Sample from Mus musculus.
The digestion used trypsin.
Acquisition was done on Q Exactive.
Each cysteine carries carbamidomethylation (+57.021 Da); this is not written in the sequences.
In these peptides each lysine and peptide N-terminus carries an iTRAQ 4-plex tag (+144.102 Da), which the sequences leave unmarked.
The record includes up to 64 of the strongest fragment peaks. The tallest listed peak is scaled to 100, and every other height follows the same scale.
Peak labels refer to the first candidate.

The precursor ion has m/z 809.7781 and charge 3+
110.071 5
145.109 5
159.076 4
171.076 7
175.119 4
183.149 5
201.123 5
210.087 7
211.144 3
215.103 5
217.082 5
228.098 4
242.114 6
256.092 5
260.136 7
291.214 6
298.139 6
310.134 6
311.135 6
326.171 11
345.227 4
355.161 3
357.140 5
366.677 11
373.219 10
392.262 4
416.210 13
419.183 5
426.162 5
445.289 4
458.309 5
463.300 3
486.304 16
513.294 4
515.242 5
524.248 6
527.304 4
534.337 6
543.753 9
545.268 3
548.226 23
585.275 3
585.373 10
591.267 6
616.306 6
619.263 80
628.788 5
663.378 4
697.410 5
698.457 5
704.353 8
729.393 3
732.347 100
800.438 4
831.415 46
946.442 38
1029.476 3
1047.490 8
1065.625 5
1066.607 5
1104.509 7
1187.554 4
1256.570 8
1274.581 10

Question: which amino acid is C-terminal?
Lysine (K).

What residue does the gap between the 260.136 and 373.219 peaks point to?
The peaks are 113.083 apart, matching leucine or isoleucine (L/I) with residue mass 113.084.

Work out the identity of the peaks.
y(1) +K 291.21
y(2) +T 392.26
y(3) +A 463.30
y(4) +A 534.34
y(5) +E 663.38
y(6) +H 800.44
b(1) +D 260.14
b(2) +I 373.22
b(3) +L 486.30
b(4) +V 585.37
b(5) +L 698.46
y(3)-H2O 445.29
a(2) 345.23
a(3) 458.31
H immonium 110.07
intact tag 145.11

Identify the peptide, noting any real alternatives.
DILVLPLDLTDTSSHEAATK - 0.99

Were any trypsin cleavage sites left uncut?
None were missed.